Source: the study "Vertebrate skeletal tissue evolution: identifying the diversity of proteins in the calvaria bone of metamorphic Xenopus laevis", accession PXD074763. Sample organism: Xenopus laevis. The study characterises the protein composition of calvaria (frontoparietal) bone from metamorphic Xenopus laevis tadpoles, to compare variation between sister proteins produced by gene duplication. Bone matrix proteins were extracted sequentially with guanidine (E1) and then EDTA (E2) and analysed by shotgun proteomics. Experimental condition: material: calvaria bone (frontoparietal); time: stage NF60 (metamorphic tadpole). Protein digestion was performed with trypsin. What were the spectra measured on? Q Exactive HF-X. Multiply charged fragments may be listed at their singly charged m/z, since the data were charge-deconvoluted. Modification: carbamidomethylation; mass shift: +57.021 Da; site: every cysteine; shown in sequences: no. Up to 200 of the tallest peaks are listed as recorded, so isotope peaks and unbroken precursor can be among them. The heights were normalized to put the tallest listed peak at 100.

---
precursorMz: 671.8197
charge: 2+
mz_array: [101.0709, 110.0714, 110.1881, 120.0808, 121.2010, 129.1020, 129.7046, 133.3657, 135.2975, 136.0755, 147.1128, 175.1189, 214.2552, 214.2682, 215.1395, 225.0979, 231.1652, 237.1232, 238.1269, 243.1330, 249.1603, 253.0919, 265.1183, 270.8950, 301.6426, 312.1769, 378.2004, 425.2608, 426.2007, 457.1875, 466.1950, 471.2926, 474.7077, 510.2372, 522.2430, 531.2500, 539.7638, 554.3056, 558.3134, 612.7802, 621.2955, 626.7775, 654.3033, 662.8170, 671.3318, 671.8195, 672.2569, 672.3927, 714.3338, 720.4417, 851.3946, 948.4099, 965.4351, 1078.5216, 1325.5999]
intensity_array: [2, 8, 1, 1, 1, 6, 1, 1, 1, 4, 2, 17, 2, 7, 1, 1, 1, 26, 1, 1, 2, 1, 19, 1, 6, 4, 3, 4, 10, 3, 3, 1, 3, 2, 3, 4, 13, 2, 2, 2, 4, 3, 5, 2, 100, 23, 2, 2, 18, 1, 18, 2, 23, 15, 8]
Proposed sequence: TYLNHCELHR
Probability correct: 99%
Calculated mass: 1341.6248 Da | Precursor error: +0.0 ppm | Intensity explained: 57% | Backbone bonds with an ion: 9 of 9 | Residues whose order the peaks leave open: none
What each peak is:
110.07,imm H
136.08,imm Y
175.12,y(1)+
215.14,int. EL-CO
237.12,a(2)+
238.13,a(2)+ iso1
243.13,int. EL
265.12,b(2)+
312.18,y(2)+
378.20,b(3)+
425.26,y(3)+
426.20,y(6)++
474.71,y(7)-NH3++
531.25,y(8)-NH3++
539.76,y(8)++
554.31,y(4)+
612.78,y(9)-NH3++
621.30,y(9)++
662.82,p-H2O++
671.82,p++
714.33,y(5)+
851.39,y(6)+
948.41,y(7)-NH3+
965.44,y(7)+
1078.52,y(8)+